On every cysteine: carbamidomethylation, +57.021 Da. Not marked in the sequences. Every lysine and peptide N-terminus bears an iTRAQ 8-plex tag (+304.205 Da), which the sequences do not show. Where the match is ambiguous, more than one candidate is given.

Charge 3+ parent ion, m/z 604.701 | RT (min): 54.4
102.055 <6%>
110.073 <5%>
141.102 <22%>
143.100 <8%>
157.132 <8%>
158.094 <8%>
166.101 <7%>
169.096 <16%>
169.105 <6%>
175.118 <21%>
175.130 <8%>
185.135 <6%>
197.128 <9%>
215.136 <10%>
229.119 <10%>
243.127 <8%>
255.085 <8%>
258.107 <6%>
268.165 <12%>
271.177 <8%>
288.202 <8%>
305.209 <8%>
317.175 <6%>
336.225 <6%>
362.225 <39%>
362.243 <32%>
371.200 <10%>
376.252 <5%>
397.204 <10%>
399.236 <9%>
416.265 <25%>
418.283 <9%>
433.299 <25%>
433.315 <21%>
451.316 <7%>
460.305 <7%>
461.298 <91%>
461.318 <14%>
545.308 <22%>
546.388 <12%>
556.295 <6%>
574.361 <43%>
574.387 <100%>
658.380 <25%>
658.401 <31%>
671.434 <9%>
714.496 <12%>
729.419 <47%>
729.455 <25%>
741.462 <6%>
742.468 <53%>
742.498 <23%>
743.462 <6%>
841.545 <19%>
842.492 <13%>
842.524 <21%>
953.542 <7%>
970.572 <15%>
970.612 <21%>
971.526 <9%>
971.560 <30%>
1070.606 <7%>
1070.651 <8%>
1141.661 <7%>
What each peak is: y_1 (175.12); y_2 (288.20); y_3 (416.27); y_4 (545.31); y_5 (658.38); y_6 (729.42); y_7 (842.52); y_8 (971.56); y_9 (1070.61); y_10 (1141.66); b_2 (461.30); b_3 (574.39); b_4 (671.43); b_5 (742.47); b_6 (841.55); b_7 (970.57); y_1-NH3 (158.09); y_2-NH3 (271.18); y_3-NH3 (399.24); y_8-H2O (953.54); a_2 (433.32); a_3 (546.39); int(PA-CO) (141.10); int(PA) (169.10); int(VE) (229.12); int(EQ) (258.11); int(PAV) (268.17); int(PAVE) (397.20); immonium E (102.06); cleaved tag (305.21)
Proposed peptide: GVLPAVELAIEQIR
Confidence: high, 99%
PTMs: only the fixed ones; Explained intensity: 59%; Bond coverage: 12 of 13; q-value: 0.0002; From protein: G-protein coupled receptors family 3 profile domain-containing protein (GABBR2, A0ABI7WTH7); Position in protein: 76-89; Precursor neutral mass: 1811.081 Da; Residues the ladder does not order: G1-V2

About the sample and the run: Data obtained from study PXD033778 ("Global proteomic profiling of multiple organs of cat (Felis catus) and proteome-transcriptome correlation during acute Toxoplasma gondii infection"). Organism of origin: Felis catus. Sample conditions: time: 7 days post-infection. The protein sample was treated with trypsin for digestion. Instrument: TripleTOF 5600.